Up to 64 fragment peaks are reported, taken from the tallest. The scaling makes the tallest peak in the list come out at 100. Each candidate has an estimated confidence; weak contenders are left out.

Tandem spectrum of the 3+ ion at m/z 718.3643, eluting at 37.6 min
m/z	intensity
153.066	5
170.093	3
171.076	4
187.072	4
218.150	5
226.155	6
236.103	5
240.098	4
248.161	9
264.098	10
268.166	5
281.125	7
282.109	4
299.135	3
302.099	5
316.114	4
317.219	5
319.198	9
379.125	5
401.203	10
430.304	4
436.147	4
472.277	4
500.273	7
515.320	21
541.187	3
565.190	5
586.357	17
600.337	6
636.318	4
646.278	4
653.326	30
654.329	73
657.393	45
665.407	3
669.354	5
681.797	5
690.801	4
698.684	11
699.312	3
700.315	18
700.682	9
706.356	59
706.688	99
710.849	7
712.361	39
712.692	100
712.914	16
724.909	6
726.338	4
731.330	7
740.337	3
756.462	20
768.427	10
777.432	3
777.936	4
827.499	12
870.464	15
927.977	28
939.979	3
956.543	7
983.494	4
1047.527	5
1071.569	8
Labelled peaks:
248.161: y2 +TK
319.198: y3 +A
515.320: y5 +PV
586.357: y6 +A
657.393: y7 +A
756.462: y8 +V
827.499: y9 +A
956.543: y10 +E
1071.569: y11 +D
600.337: y12^2+ +K
712.914: y14^2+ +PK
777.432: y15^2+ +E
870.464: y17^2+ +GE
927.977: y18^2+ +D
171.076: b1 +[Acetyl]-Q
299.135: b2 +Q
699.312: b12^2+
768.427: y15-H2O^2+
983.494: y19-NH3^2+
281.125: b2-H2O
282.109: b2-NH3
690.801: b12-NH3^2+
740.337: b13-NH3^2+
712.361: prec-H2O^3+
712.692: prec-NH3^3+
187.072: int. GE
226.155: int. PK
268.166: int. APV
302.099: int. DGE
316.114: int. GEE
669.354: int. PKKDEA
777.936: y15^2+ isotope
Rank 1: [Acetyl]-QQDGEEPKKDEAVAAPVATK
Certainty: 85%
Lower-ranked matches: anything else (15%)
PTMs: acetylation on the N-terminus | Formula: C91H149N25O35 | Monoisotopic mass: 2152.0648 Da | Error: +2.9 ppm | Matched intensity: 50% | Backbone bonds with an ion: 15 of 19 | Taxon: Drosophila melanogaster | Observed mass: 2152.071 Da | Order not shown by the fragments: G4-E5, P7-K8, P16-V17, T19-K20

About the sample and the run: This sample is of Drosophila melanogaster origin. Sample conditions: strain: S2R+; material: cells; silac mix: Hakai knockdown (heavy) vs lacZ control knockdown (light), forward. Proteolysis: trypsin. Acquired on Q Exactive Plus with HCD.